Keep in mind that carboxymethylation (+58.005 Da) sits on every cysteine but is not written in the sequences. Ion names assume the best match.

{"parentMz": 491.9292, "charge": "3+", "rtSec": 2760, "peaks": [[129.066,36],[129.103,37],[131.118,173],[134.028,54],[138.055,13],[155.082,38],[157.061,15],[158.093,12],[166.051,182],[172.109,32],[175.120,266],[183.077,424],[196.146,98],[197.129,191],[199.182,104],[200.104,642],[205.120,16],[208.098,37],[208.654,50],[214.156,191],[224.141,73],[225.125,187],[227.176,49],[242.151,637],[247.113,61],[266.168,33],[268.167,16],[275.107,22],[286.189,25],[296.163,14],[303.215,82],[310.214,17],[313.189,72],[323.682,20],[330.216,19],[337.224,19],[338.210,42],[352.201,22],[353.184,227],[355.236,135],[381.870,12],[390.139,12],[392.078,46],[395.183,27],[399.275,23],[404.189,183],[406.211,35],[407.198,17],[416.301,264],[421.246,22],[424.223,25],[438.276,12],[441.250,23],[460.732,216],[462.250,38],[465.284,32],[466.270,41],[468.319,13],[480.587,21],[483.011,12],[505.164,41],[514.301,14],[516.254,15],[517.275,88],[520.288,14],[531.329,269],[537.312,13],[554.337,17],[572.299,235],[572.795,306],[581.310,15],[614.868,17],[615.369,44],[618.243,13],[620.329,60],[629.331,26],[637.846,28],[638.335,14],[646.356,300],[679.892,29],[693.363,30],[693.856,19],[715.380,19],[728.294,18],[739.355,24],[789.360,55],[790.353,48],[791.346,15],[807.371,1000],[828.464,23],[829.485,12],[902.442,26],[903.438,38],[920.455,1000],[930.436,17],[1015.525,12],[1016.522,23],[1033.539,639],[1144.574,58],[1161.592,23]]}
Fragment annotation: {"158.09": "y1-NH3", "172.11": "a2", "175.12": "y1", "183.08": "b2-NH3", "199.18": "IL-CO internal", "200.10": "b2", "208.65": "y3++", "214.16": "QL-CO internal", "227.18": "IL internal", "242.15": "QL internal", "247.11": "LC-CO internal", "266.17": "y4++", "275.11": "LC internal", "286.19": "y2-NH3", "296.16": "b3-NH3", "303.22": "y2", "313.19": "b3", "323.68": "y5++", "355.24": "LQI internal", "390.14": "LCD internal", "392.08": "CDD internal", "395.18": "y6-H2O++", "399.28": "y3-NH3", "404.19": "y6++", "416.30": "y3", "424.22": "b4-NH3", "441.25": "b4", "460.73": "y7++", "468.32": "LQIL internal", "505.16": "LCDD internal", "514.30": "y4-NH3", "516.25": "QILC internal", "517.28": "y8++", "531.33": "y4", "537.31": "b5-NH3", "554.34": "b5", "572.30": "y9-H2O++", "572.80": "y9-NH3++", "629.33": "y5-NH3", "637.85": "y10++", "646.36": "y5", "693.36": "y11-NH3++", "789.36": "y6-H2O", "790.35": "y6-NH3", "807.37": "y6", "902.44": "y7-H2O", "903.44": "y7-NH3", "920.46": "y7", "1015.53": "y8-H2O", "1016.52": "y8-NH3", "1033.54": "y8", "1144.57": "y9-NH3", "1161.59": "y9"}
Interpretation: AQLQILCDDLKR
Est. probability: 99%
Chemical formula: C62H108N18O21S
Precursor error: +0.0 ppm
Share of listed intensity explained: 79%
Bond coverage: 10 of 11
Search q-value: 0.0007
Organism: Mytilus edulis
Order not fixed by the main ion series: A1-Q2

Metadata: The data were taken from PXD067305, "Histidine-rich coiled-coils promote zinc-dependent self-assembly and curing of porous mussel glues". Sample species: Mytilus edulis. Enzyme used for proteolysis: trypsin. Data were collected on Orbitrap Fusion.